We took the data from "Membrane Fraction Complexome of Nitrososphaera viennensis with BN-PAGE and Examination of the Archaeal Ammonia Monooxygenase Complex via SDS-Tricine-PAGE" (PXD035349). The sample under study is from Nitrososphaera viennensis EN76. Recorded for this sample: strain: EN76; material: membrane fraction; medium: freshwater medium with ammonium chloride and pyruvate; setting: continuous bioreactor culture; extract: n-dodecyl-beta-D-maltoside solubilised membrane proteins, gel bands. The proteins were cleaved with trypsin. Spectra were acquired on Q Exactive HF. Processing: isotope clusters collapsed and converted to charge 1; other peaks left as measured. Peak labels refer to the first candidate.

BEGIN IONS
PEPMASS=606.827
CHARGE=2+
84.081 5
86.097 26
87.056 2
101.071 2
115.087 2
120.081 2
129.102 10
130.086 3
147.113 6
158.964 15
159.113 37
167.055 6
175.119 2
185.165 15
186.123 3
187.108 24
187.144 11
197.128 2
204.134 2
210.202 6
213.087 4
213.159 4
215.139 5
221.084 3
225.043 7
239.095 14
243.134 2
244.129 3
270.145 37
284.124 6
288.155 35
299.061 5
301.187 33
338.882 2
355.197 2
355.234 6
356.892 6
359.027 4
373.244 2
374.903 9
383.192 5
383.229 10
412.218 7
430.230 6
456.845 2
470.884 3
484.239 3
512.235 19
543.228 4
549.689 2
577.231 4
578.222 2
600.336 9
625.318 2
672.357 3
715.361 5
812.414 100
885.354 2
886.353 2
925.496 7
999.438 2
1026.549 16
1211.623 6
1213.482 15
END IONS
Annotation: y1 = 147.11, y2 = 204.13, y3 = 301.19, y4 = 430.23, y6 = 600.34, y7 = 715.36, y8 = 812.41, y9 = 925.50, y10 = 1026.55, b2 = 187.11, b3 = 288.16, y1-H2O = 129.10, y1-NH3 = 130.09, y2-H2O = 186.12, y4-H2O = 412.22, b3-H2O = 270.15, b4-H2O = 383.23, a2 = 159.11, int(TL-CO) = 187.14, int(TL-H2O) = 197.13, int(PD) = 213.09, int(TL) = 215.14, int(PDA) = 284.12, int(PDAV) = 383.19, int(PDAVE) = 512.24, immonium K-NH3 = 84.08, immonium L/I = 86.10
Likeliest peptide: SVTLPDAVEPGK (prob. 99%)
Modifications: none
Elemental formula: C53H89N13O19
Intensity explained: 72%
Bonds covered: 9 of 11
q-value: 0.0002
Measured neutral mass: 1211.639 Da
Order not fixed by the main ion series: S1-V2, A7-V8